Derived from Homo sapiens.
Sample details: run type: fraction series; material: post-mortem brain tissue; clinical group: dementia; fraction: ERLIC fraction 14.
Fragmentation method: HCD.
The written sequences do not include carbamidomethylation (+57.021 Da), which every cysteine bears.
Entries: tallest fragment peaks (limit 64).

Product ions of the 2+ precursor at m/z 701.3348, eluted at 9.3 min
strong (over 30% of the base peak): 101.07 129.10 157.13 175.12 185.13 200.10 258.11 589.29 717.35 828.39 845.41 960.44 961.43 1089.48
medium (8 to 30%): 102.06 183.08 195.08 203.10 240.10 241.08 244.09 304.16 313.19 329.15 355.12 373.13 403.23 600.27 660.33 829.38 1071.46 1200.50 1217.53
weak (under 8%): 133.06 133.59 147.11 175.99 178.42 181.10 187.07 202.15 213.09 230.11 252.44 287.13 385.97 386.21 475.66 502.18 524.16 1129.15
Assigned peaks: 101.07 imm. Q; 102.06 imm. E; 157.13 a2+; 175.12 y1+; 185.13 b2+; 187.07 int. GE; 200.10 int. AQ; 230.11 int. QE-CO; 240.10 int. QE-H2O; 244.09 int. DQ; 258.11 int. QE; 287.13 y2-NH3+; 304.16 y2+; 313.19 b3+; 329.15 int. AQE; 355.12 int. QED-H2O; 373.13 int. QED; 386.21 y3-NH3+; 403.23 y3+; 589.29 y5+; 600.27 y11-H2O++; 660.33 y6+; 717.35 y7+; 828.39 y8-NH3+; 845.41 y8+; 960.44 y9+; 1071.46 y10-H2O+; 1089.48 y10+; 1200.50 y11-NH3+; 1217.53 y11+
Top hit: LAQEDQGAGEVER, probability 99%
Modifications: none
Theoretical neutral mass: 1400.6532 Da
Share of listed intensity explained: 84%
Cleavages seen: 10 of 12
Residues the ladder does not order: L1-A2, G9-E10